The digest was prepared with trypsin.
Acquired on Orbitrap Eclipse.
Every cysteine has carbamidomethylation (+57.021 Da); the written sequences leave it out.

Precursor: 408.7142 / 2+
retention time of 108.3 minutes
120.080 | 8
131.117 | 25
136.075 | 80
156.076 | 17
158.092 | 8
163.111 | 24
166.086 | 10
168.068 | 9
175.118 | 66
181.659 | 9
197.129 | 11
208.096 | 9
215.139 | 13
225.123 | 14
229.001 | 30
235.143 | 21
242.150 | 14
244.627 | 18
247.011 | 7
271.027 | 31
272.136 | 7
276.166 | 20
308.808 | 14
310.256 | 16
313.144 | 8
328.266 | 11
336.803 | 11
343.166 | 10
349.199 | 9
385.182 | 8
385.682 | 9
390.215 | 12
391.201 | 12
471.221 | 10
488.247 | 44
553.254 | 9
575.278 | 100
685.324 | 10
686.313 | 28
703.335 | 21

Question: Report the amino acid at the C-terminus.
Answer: Residue: arginine (R).

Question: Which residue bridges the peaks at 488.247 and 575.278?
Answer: A difference of 87.031 is observed; it matches serine (S), residue mass 87.032.

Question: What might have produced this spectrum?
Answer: IQSPTDR (firm, 99%)

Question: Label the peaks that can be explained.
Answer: y1-NH3 (158.092), y1 (175.118), b2-NH3 (225.123), b2 (242.150), y4++ (244.627), y2-H2O (272.136), y6-H2O++ (343.166), y4-NH3 (471.221), y4 (488.247), y5 (575.278), y6-H2O (685.324), y6-NH3 (686.313), y6 (703.335)

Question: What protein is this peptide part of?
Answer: succinate dehydrogenase (sdhB, O53371), residues 161 to 167.